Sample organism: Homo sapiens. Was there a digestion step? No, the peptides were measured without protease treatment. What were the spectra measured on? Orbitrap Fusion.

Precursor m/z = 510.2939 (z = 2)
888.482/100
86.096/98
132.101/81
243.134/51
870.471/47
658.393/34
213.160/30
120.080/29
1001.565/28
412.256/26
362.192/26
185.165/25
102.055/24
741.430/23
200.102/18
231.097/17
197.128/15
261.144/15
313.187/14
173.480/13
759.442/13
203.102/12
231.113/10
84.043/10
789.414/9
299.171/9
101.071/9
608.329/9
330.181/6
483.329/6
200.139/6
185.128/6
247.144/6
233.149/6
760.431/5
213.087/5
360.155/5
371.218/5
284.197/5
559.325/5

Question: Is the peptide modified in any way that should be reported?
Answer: No, there is none to report.

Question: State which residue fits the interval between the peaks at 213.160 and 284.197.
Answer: Subtraction gives 71.037, which matches the residue mass of alanine (A) (71.037).

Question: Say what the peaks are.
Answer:
84.04 → imm(E-H2O)
86.10 → imm(L/I)
101.07 → imm(Q)
102.06 → imm(E)
120.08 → imm(F)
132.10 → y1
185.13 → LA internal
185.17 → a2
200.10 → AQ internal
203.10 → TE-CO internal
213.09 → TE-H2O internal
213.16 → b2
231.10 → TE internal
243.13 → y2-H2O
247.14 → VF internal
261.14 → y2
284.20 → b3
299.17 → AQV internal
313.19 → LAQ internal
362.19 → y3
412.26 → b4
608.33 → y5
658.39 → b6
741.43 → b7-H2O
759.44 → b7
789.41 → y7-H2O
870.47 → b8-H2O
888.48 → b8

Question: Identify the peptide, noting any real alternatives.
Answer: VLAQVFTEL (confidence 98%)